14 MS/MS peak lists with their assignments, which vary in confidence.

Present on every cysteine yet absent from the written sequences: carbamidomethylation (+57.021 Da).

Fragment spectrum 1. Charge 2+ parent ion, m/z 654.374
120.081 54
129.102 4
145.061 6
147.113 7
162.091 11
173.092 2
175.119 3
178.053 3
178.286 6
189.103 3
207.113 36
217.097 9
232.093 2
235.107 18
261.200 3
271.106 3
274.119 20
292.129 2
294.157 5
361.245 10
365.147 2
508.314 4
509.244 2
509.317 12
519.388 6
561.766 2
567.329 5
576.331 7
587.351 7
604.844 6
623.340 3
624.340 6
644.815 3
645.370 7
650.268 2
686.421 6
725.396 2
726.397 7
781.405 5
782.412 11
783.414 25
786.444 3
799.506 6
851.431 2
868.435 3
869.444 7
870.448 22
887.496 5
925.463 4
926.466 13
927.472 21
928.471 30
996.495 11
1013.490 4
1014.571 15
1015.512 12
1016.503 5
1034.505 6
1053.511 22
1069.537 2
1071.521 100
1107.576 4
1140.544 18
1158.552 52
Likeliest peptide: VGHSQLVGEIIR
Probability: 0.80
Fragment assignments: y1+ (175.119), y5+ (587.351), y6+ (686.421), y7+ (799.506), y10++ (576.331), y11++ (604.844), b3+ (294.157), b5+ (509.244), a2+ (129.102), precursor-H2O++ (645.370)

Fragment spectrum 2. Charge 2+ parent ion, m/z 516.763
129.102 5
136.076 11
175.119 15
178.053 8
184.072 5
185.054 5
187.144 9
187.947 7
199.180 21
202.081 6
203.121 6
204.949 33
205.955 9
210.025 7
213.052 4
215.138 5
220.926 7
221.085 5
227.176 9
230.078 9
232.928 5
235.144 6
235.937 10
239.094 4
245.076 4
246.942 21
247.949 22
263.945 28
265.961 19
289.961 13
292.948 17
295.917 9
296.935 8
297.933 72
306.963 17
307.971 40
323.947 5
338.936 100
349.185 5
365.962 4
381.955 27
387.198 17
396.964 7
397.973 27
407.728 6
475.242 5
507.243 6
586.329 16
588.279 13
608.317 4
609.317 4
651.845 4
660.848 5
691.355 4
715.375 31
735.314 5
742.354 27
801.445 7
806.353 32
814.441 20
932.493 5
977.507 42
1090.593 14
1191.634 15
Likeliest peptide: IIAM(ox)YYSR
Probability: 0.85
Fragment assignments: y1+ (175.119), y4+ (588.279), y5+ (735.314), y6+ (806.353), b2+ (227.176), b5+ (608.317), y6-CH4SO+ (742.354), a2+ (199.180), imm Y (136.076)

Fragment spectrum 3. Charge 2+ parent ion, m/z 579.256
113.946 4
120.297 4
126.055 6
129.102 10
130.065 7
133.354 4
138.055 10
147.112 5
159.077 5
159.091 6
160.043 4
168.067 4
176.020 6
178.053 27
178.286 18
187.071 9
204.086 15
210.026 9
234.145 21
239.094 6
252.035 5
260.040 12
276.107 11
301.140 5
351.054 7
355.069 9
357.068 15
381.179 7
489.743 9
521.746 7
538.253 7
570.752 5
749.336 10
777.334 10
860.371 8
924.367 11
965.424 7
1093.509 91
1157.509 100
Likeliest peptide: DRDGFWM(ox)SK
Probability: 0.75
Fragment assignments: y1+ (147.112), y2+ (234.145), y3+ (381.179), y8++ (521.746), b6+ (777.334), b7+ (924.367), y1-H2O+ (129.102), y8-CH4SO++ (489.743), b7-CH4SO+ (860.371), a6+ (749.336), precursor-NH3++ (570.752), precursor+ (1157.509), imm W (159.091)

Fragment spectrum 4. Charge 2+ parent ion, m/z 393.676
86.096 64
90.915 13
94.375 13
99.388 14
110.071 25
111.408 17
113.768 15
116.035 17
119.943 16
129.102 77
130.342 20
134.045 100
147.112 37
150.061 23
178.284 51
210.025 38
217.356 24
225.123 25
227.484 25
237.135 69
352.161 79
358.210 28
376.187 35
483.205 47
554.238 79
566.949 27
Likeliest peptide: unknown

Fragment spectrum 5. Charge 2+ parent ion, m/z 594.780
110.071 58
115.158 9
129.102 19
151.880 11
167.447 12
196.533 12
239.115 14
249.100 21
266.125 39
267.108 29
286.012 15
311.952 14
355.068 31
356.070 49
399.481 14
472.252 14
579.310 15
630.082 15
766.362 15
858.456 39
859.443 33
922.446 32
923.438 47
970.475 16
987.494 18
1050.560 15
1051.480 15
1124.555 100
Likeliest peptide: no reliable match

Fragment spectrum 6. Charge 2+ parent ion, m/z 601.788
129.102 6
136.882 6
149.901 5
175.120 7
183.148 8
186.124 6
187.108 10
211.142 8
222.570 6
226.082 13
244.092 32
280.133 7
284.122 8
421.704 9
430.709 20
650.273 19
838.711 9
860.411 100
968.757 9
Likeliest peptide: ENVPLSDASDR
Probability: 0.80
Fragment assignments: y1+ (175.120), y6+ (650.273), y8+ (860.411), y8++ (430.709), b2+ (244.092), y8-H2O++ (421.704), b2-H2O+ (226.082)

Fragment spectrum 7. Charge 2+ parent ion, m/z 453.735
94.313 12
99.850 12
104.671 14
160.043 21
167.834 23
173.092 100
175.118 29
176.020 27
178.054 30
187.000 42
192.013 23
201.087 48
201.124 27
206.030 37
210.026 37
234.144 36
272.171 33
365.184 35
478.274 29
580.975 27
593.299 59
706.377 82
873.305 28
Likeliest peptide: AEIDIMSK
Probability: 0.90
Fragment assignments: y2+ (234.144), y3+ (365.184), y4+ (478.274), y5+ (593.299), y6+ (706.377), b2+ (201.087), a2+ (173.092)

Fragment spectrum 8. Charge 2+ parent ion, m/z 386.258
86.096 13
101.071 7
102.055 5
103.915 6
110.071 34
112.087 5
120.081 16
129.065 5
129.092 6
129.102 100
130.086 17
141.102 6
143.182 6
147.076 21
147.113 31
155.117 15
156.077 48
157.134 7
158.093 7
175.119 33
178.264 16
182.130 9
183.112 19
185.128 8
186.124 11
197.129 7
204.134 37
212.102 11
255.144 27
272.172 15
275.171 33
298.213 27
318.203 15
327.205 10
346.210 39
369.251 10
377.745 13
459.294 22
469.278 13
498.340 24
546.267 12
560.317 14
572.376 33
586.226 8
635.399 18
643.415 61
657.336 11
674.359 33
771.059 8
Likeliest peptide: KALIAAGK
Probability: 0.99
Fragment assignments: y1+ (147.113), y2+ (204.134), y3+ (275.171), y4+ (346.210), y5+ (459.294), y6+ (572.376), y7+ (643.415), y1-H2O+ (129.102), y1-NH3+ (130.086), y2-H2O+ (186.124), b2-H2O+ (182.130), b2-NH3+ (183.112), precursor-NH3++ (377.745), ALI internal (298.213), ALIA internal (369.251), imm L/I (86.096)

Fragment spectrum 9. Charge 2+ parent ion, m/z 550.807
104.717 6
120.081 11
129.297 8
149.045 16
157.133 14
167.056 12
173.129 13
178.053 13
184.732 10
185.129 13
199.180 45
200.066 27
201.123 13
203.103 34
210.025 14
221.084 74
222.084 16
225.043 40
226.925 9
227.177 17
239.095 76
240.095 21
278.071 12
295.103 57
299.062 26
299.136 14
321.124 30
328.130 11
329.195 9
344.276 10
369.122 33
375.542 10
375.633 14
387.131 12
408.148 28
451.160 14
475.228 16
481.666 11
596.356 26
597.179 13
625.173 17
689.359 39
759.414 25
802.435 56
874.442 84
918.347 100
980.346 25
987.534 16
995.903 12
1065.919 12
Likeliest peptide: LLDYGPIGPR
Probability: 0.80
Fragment assignments: y3+ (329.195), y6+ (596.356), y7+ (759.414), y8+ (874.442), y9+ (987.534), b2+ (227.177), a2+ (199.180)

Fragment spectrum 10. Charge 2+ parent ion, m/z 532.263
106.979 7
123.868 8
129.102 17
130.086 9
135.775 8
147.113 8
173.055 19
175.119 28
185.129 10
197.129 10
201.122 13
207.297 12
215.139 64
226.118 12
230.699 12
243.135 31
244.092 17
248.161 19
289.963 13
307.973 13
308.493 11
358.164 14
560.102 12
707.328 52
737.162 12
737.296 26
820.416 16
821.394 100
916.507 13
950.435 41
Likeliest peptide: no confident match

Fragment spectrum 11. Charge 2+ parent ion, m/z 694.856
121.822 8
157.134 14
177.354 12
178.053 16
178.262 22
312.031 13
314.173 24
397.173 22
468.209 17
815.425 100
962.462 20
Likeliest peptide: IAELM(ox)PGASGAEVK
Probability: 0.60
Fragment assignments: y9+ (815.425), y10+ (962.462), b3+ (314.173), a2+ (157.134)

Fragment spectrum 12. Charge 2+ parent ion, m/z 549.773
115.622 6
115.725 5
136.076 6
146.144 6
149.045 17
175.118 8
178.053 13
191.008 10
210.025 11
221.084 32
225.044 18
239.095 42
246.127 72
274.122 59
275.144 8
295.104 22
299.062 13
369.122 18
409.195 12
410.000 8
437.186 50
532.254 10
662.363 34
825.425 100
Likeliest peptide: CLYIPYGGR
Probability: 0.75
Fragment assignments: y1+ (175.118), y5++ (275.144), y6+ (662.363), y7+ (825.425), b2+ (274.122), b3+ (437.186), b4-H2O+ (532.254), a2+ (246.127), a3+ (409.195), imm Y (136.076)

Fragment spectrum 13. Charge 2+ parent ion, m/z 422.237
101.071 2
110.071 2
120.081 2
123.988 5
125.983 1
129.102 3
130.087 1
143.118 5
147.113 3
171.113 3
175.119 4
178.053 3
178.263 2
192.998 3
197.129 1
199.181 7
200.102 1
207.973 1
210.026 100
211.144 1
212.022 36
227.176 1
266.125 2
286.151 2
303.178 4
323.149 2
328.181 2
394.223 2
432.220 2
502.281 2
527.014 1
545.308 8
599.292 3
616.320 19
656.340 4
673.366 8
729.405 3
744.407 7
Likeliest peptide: VAQLEQR
Probability: 0.95
Fragment assignments: y1+ (175.119), y2+ (303.178), y3+ (432.220), y4+ (545.308), y5+ (673.366), y6+ (744.407), b2+ (171.113), y2-NH3+ (286.151), y5-NH3+ (656.340), y5-H2O++ (328.181), a2+ (143.118), imm Q (101.071)

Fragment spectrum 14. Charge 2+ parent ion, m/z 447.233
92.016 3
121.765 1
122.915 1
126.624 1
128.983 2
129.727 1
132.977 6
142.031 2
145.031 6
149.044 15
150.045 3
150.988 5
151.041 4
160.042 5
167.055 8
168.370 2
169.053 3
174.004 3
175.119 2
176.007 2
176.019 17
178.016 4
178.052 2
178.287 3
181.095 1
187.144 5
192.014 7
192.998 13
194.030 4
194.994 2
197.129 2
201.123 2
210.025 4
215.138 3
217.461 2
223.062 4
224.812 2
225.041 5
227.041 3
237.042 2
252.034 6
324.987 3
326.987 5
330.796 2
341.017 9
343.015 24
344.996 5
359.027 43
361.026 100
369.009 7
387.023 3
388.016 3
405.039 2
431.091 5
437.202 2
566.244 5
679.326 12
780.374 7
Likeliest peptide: ITLEMMR
Probability: 0.90
Fragment assignments: y1+ (175.119), y3+ (437.202), y4+ (566.244), y5+ (679.326), y6+ (780.374), b2+ (215.138), b2-H2O+ (197.129), a2+ (187.144)

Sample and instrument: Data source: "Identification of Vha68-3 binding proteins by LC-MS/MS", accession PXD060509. Organism(s): Drosophila melanogaster. The study identifies proteins that bind Vha68-3 in Drosophila S2 cells. HA-tagged Vha68-3 was expressed and immunoprecipitated with anti-HA beads, and bound proteins were identified by label-free LC-MS/MS and compared with a control immunoprecipitation. Proteins were digested with trypsin. The mass spectrometer used for acquisition was Orbitrap Fusion Lumos. The peak lists were processed by MaxQuant, which moves fragments of known charge to their 1+ m/z.